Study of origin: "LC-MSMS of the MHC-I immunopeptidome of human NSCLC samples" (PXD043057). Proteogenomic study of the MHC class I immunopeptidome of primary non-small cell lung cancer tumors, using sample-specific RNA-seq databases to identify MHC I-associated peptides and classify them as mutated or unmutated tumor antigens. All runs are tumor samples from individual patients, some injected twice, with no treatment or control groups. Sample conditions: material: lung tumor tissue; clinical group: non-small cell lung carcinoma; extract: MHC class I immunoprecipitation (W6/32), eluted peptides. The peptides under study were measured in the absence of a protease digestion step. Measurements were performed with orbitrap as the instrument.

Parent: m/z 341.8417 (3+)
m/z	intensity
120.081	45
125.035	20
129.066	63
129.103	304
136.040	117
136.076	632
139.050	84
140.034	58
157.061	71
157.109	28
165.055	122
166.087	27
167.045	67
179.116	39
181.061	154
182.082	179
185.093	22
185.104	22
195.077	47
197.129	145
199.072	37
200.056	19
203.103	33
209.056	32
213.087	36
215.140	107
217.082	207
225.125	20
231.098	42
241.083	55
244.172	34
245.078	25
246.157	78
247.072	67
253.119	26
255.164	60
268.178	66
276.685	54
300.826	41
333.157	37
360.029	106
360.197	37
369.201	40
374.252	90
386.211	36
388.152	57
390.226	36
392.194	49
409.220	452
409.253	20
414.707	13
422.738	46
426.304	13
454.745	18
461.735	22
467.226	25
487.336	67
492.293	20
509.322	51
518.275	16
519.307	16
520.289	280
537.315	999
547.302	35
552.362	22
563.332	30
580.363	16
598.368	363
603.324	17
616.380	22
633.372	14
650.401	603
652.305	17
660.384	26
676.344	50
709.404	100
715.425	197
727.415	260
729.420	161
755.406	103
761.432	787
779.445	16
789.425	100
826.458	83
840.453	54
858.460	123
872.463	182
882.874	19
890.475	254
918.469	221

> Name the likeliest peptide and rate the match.
DEEIKRAY
Reliability: 0.99

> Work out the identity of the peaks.
Y immonium = 136.076 | y1 = 182.082 | a2 = 217.082 | b2 = 245.078 | y2 = 253.119 | y6(2+) = 390.226 | y3-17 = 392.194 | y3 = 409.220 | y7(2+) = 454.745 | y4-18 = 519.307 | y4-17 = 520.289 | y4 = 537.315 | y5-17 = 633.372 | y5 = 650.401 | y6-18 = 761.432 | y6 = 779.445 | y7-18 = 890.475

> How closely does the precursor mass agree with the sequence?
The deviation from the calculated m/z of 341.8417 is 0.0 ppm.